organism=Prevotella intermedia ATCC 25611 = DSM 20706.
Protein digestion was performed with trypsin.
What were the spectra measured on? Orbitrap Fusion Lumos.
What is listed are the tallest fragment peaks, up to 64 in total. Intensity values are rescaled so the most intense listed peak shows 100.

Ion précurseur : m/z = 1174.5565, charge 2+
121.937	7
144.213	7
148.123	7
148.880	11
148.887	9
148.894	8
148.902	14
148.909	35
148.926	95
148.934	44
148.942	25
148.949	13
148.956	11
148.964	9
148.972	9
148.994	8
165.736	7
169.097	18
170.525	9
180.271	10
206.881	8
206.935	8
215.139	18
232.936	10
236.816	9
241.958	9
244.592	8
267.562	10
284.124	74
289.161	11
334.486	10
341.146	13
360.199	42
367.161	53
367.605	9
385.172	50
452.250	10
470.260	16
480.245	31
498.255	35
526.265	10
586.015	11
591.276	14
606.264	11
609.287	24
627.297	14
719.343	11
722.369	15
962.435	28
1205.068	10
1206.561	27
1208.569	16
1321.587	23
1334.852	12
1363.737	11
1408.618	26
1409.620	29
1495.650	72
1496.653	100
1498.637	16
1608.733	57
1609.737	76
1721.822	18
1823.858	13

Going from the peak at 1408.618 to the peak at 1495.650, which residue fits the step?
The interval measures 87.032 and matches serine (S), residue mass 87.032.

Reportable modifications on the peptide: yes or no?
None.

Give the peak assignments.
  215.14 a2
  284.12 internal PAD
  289.16 y2
  360.20 y3
  385.17 internal PADT
  470.26 internal INEL
  498.26 internal PADTI
  606.26 y5
  609.29 b6-H2O
  627.30 b6
  719.34 y6
  722.37 b7-H2O
  962.44 y8
  1206.56 y10
  1321.59 y11
  1408.62 y12
  1409.62 y12 iso1
  1495.65 y13
  1496.65 y13 iso1
  1608.73 y14
  1609.74 y14 iso1
  1721.82 y15

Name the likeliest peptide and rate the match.
1. ELPADTIISSDMINELMDANR (99%)

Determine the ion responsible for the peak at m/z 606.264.
m/z 606.264 = y5; the last 5 residues (MDANR), charge 1+.

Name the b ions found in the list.
b6.